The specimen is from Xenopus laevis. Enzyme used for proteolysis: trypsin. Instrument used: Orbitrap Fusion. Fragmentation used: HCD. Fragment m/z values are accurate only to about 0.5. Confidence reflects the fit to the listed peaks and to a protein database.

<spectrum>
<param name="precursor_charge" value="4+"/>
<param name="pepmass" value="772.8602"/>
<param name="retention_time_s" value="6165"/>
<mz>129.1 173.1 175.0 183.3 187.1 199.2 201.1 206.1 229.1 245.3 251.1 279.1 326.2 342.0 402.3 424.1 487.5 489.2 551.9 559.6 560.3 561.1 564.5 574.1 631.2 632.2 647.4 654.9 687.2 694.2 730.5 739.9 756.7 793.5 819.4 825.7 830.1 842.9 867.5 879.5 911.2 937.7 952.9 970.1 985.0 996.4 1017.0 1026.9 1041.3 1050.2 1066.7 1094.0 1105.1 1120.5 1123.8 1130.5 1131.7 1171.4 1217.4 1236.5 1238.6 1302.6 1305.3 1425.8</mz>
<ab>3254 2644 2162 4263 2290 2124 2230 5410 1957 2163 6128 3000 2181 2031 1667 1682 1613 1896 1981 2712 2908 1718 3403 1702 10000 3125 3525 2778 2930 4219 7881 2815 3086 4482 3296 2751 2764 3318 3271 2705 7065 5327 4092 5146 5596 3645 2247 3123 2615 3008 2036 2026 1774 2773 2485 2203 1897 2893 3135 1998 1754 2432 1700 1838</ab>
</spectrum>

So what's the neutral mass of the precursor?
Take the m/z, subtract 1.00728, multiply what remains by 4, and you get 3087.412 Da.

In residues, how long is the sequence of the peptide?
Peptide length = 26 residues.

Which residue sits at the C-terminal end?
R, arginine.

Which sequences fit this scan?
* MFPIDFEKDDDTNFHMDFIVAASNLR (secure, 99%)

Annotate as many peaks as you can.
175.0 (y1) | 245.3 (y4++ or b4++) | 251.1 (a2) | 279.1 (b2) | 402.3 (y3) | 489.2 (y4 or b4) | 560.3 (y5) | 631.2 (y6) | 632.2 (y6 M+1) | 730.5 (y7) | 867.5 (y22+++ or b22+++) | 937.7 (y24+++) | 1041.3 (y18++ or b17-H2O++) | 1050.2 (b17++) | 1105.1 (y19++) | 1123.8 (b18++) | 1236.5 (y11) | 1238.6 (b10)